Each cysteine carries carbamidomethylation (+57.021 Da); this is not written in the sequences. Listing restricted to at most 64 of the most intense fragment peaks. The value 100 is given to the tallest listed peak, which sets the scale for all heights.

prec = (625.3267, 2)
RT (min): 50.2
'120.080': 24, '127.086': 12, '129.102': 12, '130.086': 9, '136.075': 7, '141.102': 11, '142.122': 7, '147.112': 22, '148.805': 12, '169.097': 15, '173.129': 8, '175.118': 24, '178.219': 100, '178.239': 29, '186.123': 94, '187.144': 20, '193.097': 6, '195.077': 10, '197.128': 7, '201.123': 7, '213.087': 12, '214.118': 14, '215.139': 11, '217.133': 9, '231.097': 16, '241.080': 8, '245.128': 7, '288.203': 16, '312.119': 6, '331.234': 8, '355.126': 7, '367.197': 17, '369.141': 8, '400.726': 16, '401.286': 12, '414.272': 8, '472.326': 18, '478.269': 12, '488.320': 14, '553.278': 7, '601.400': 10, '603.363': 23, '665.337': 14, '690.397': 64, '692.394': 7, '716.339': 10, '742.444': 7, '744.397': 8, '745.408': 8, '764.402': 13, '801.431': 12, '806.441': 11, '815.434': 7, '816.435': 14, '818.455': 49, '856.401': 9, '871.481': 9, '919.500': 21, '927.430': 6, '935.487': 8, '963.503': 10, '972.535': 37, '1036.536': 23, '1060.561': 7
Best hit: NVTENTLM(ox)AIK (99%)
Mods: oxidation on M8
Monoisotopic mass: 1248.6384 Da
Precursor error: +0.4 ppm
Matched intensity: 27%
Neutral mass: 1248.639 Da
Annotation: 147.112 [y1] | 331.234 [y3] | 478.269 [y4] | 692.394 [y6] | 806.441 [y7] | 935.487 [y8] | 1036.536 [y9] | 214.118 [b2] | 129.102 [y1-H2O] | 130.086 [y1-NH3] | 414.272 [y4-CH4SO] | 742.444 [y7-CH4SO] | 871.481 [y8-CH4SO] | 972.535 [y9-CH4SO] | 186.123 [a2]

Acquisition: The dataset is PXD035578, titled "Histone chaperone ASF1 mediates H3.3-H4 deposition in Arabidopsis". Sample organism: Arabidopsis thaliana. Experimental condition: strain: Col-0; method: IP-MS, 140 min gradient, Orbitrap. Peptides were produced with trypsin as the protease. Fragmentation method: HCD.